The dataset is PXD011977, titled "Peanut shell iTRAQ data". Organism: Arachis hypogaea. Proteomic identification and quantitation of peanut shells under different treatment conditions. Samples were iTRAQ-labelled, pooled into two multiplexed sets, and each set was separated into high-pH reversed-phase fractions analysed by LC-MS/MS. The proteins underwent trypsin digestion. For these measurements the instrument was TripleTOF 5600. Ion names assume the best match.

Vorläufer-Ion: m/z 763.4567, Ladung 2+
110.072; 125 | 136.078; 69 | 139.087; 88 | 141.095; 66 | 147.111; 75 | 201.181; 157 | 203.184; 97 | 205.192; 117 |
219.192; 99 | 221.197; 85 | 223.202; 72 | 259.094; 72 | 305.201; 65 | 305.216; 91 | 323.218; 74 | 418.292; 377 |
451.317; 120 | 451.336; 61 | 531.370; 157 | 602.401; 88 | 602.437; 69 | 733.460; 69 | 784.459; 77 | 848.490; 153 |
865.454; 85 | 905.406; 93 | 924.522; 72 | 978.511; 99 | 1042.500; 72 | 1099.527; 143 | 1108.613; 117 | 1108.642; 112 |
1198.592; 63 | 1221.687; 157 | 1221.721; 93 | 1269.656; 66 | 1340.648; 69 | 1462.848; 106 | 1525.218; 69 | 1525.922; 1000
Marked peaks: 451.317 y1 | 924.522 y5 | 1108.642 y7 | 418.292 b1 | 733.460 b4 | 848.490 b5 | 978.511 y6-17 | 1525.922 parent | 305.216 tag ion
Leading candidate: (+304.21)-ILAMDINK(+304.21)
Confidence: almost certain
Calculated mass: 1524.9159 Da
Matched intensity: 42%
Order taken from the database: L2-A3, I6-N7